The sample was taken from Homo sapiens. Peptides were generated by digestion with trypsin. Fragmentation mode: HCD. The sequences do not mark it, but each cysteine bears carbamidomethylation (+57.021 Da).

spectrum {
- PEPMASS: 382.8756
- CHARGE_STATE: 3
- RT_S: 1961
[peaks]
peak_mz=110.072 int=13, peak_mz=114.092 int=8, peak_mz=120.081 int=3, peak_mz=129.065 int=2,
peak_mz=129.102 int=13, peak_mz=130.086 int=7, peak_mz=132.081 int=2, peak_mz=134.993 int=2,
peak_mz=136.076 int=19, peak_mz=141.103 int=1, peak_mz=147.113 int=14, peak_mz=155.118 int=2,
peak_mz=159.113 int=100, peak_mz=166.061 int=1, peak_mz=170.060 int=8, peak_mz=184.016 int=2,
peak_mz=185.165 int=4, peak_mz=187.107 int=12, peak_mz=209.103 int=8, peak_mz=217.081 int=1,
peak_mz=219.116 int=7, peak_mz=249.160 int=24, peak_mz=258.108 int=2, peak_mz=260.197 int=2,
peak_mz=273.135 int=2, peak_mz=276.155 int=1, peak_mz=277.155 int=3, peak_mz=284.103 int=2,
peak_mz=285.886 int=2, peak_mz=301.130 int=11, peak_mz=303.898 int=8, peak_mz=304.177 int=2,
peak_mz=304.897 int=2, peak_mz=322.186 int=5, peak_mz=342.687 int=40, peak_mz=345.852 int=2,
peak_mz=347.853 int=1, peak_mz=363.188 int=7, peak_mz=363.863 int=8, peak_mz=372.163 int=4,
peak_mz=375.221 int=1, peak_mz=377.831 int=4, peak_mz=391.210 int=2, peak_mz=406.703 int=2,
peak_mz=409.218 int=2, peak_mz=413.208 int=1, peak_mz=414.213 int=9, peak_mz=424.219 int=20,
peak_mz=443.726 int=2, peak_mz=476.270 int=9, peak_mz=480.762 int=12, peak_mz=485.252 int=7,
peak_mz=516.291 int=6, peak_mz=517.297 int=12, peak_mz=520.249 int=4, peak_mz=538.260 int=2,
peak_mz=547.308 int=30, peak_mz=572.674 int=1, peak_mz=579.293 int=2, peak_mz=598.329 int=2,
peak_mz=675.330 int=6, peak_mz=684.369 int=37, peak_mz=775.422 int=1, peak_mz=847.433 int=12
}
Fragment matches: 147.113 y1 +K, 276.155 y2 +Q[Deamidated], 363.188 y3 +S, 476.270 y4 +L, 547.308 y5 +A, 684.369 y6 +H, 342.687 y6^2, 847.433 y7 +Y, 424.219 y7^2, 480.762 y8^2 +I, 187.107 b2 +SV, 129.102 y1-H2O, 130.086 y1-NH3, 159.113 a2, 209.103 internal-HA, 217.081 internal-SQ[Deamidated], 249.160 internal-IY-CO, 273.135 internal-YH-CO, 277.155 internal-IY, 301.130 internal-YH, 322.186 internal-HAL, 372.163 internal-YHA, 409.218 internal-HALS, 414.213 internal-IYH, 485.252 internal-IYHA, 110.072 immonium H, 136.076 immonium Y
Peptide candidates:
* SVIYHALSQ[Deamidated]K (0.99)
Modifications: deamidation on Q9
Monoisotopic mass: 1145.6081 Da
Precursor error: -2.7 ppm
Matched intensity: 78%
Source protein: Ribonuclease P protein subunit p29 (POP4, O95707)
Protein positions: 3-12
Species: Homo sapiens
Order taken from the database: S1-V2